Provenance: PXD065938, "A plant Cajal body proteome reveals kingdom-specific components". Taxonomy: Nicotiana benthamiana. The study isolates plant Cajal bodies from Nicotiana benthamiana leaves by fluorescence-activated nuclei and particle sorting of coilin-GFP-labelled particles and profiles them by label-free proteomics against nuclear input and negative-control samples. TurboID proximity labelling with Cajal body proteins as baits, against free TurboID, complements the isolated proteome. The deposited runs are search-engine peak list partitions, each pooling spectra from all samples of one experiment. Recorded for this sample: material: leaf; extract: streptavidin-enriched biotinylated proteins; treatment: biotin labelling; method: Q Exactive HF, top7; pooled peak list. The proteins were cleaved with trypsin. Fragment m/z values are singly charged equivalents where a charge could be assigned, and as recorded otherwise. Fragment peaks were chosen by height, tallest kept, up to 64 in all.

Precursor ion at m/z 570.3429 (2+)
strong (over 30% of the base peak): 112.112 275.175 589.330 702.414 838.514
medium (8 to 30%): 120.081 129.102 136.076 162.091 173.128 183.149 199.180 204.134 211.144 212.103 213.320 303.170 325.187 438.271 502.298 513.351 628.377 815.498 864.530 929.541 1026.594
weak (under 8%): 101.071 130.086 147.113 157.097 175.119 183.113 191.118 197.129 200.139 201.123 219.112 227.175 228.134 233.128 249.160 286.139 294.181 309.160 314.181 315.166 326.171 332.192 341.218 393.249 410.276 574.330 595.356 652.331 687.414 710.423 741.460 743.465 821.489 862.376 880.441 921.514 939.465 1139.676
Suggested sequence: LPNLLSGLQGK (prob. 99%)
Mods: none
Molecular formula: C51H90N14O15
Precursor mass error: +0.2 ppm
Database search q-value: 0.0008
Observed mass: 1138.671 Da
Residues the ladder does not order: G7-L8
What each peak is: imm(Q) at 101.07 | y1-18 at 129.10 | y1-17 at 130.09 | y1 at 147.11 | a2 at 183.15 | y2 at 204.13 | b2 at 211.14 | y3-18 at 314.18 | y3-17 at 315.17 | b3 at 325.19 | y3 at 332.19 | int NLL at 341.22 | a4 at 410.28 | b4 at 438.27 | y5 at 502.30 | y6 at 589.33 | y7 at 702.41 | y8 at 815.50 | y9 at 929.54 | y10 at 1026.59 | parent at 1139.68